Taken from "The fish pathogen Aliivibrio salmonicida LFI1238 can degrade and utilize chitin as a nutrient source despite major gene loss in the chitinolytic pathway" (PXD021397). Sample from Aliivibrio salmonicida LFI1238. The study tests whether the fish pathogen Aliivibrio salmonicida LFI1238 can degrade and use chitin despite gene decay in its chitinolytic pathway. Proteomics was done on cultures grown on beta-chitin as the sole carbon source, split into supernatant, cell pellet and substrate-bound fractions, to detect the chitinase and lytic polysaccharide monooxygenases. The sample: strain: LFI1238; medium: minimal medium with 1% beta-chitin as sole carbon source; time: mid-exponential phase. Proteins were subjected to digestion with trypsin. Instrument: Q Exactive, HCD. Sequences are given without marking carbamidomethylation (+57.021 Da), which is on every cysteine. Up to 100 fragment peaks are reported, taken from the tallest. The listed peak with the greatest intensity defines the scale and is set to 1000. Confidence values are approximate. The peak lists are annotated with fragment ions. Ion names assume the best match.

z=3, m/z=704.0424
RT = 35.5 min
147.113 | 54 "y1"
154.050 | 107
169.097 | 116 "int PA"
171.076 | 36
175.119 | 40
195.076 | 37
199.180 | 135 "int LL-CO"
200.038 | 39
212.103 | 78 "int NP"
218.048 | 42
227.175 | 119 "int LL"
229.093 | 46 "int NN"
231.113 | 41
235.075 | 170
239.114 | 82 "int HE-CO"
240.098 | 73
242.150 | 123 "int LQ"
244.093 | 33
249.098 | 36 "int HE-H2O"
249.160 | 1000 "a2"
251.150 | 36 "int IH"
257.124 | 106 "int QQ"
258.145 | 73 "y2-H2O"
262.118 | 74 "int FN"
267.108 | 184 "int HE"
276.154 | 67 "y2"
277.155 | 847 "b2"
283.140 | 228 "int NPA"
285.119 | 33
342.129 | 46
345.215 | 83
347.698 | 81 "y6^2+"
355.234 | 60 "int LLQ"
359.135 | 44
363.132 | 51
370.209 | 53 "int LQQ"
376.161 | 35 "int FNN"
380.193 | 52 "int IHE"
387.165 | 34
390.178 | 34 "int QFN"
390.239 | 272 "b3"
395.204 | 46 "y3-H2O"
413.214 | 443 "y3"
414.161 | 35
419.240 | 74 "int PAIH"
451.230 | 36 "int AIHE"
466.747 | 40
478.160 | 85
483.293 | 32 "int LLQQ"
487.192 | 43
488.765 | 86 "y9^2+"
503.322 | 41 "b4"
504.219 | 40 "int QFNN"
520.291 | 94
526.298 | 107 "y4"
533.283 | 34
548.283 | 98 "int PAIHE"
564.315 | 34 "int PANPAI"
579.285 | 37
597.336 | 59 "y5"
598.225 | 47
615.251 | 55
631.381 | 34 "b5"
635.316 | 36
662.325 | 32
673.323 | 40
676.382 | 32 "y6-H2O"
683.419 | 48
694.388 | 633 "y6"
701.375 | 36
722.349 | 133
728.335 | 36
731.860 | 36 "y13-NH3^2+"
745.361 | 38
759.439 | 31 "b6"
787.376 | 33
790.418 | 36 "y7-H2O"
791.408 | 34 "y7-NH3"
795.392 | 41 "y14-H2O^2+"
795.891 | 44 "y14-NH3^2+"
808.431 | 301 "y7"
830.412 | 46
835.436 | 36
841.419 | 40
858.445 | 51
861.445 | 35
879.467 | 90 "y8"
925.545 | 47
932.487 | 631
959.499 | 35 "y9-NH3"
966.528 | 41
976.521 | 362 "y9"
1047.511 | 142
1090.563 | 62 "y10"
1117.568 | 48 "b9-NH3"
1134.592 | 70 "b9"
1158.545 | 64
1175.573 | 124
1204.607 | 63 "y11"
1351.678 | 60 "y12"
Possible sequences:
1. YLLLQQFNNPANPAIHEK [0.99]
Intensity explained: 70%; From protein: Cysteine synthase (cysK, B6EJQ9); Order not fixed by the main ion series: Y1-L2